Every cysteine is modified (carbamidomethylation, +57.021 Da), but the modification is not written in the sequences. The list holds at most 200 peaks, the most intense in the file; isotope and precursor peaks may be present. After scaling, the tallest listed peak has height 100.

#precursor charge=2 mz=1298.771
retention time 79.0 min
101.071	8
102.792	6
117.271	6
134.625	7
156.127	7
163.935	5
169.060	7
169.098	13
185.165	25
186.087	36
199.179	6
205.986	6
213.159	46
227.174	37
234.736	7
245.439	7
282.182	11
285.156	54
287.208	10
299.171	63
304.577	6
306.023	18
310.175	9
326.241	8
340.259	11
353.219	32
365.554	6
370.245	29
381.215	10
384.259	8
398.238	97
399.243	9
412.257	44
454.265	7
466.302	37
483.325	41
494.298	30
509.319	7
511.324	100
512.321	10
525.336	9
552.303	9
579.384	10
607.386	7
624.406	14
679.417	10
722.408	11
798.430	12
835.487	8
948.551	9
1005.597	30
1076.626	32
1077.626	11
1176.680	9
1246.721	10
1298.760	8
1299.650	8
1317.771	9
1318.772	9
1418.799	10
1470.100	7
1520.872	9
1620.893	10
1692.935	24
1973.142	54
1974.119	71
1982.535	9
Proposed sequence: IVGQIIPAIATTTAAVAGLLGLELYK - confident, 99%
Mods: none
Cleavages seen: 14 of 25
Species: Homo sapiens
What each peak is: y2 at 310.175; y4 at 552.303; y6 at 722.408; y7 at 835.487; y9 at 1005.597; y10 at 1076.626; y12 at 1246.721; y13 at 1317.771; y14 at 1418.799; y16 at 1620.893; y20 at 1973.142; b2 at 213.159; b4 at 398.238; b5 at 511.324; b6 at 624.406; b16 at 1520.872; b4-17 at 381.215; b5-17 at 494.298; b6-17 at 607.386; a2 at 185.165; a4 at 370.245; a5 at 483.325; p(2+) at 1298.760; int PA at 169.098; int GQ at 186.087; int II-28 at 199.179; int II at 227.174; int IPA at 282.182; int VGQ at 285.156; int GQI at 299.171; int PAIA at 353.219; int GQII at 412.257; int PAIAT at 454.265; imm Q at 101.071; b4+i at 399.243; y10+i at 1077.626; y13+i at 1318.772

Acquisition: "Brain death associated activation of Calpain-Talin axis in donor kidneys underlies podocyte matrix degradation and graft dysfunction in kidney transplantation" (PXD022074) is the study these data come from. The material is from Homo sapiens. The sample: run type: fraction series; material: kidney cortex biopsy, pooled; fraction: gel slice 07. Digestion of the proteins employed trypsin. Mass spectrometer used: Q Exactive HF.